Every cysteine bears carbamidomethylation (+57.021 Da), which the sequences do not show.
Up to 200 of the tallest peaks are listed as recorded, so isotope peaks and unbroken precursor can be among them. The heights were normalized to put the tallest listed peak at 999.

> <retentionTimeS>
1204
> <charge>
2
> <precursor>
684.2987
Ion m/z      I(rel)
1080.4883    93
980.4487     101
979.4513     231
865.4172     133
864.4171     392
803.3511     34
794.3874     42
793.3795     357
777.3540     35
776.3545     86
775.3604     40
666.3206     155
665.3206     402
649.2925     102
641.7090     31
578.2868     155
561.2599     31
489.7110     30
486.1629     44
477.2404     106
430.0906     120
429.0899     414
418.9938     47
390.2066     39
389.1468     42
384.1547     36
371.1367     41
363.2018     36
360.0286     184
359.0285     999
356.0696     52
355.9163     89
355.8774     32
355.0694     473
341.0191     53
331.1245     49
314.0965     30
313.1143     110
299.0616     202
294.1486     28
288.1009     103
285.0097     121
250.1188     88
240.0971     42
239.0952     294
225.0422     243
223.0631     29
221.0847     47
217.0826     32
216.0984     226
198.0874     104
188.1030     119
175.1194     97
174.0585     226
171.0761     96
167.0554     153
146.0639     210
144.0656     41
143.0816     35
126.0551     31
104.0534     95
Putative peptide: [Acetyl]-MNTDAQSTSNTR
Conf.: very strong
Modified residues: acetylation on the N-terminus | Mass error: +3.3 ppm | Matched intensity: 42% | Cleavages seen: 10 of 11 | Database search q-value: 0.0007 | Neutral mass: 1366.583 Da | Order not fixed by the main ion series: N10-T11
Marked peaks: 104.0534 = immonium M, 146.0639 = a1, 174.0585 = b1, 175.1194 = y1, 288.1009 = b2, 313.1143 = int(NTD-H2O), 331.1245 = int(NTD), 371.1367 = b3-H2O, 389.1468 = b3, 390.2066 = y3, 477.2404 = y4, 486.1629 = b4-H2O, 561.2599 = y5-NH3, 578.2868 = y5, 665.3206 = y6, 666.3206 = y6 13C, 775.3604 = y7-H2O, 776.3545 = y7-NH3, 777.3540 = y7-NH3 13C, 793.3795 = y7, 794.3874 = y7 13C, 864.4171 = y8, 865.4172 = y8 13C, 979.4513 = y9, 980.4487 = y9 13C, 1080.4883 = y10

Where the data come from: Protease for the digest: trypsin. The experiment used Q Exactive as its mass spectrometer.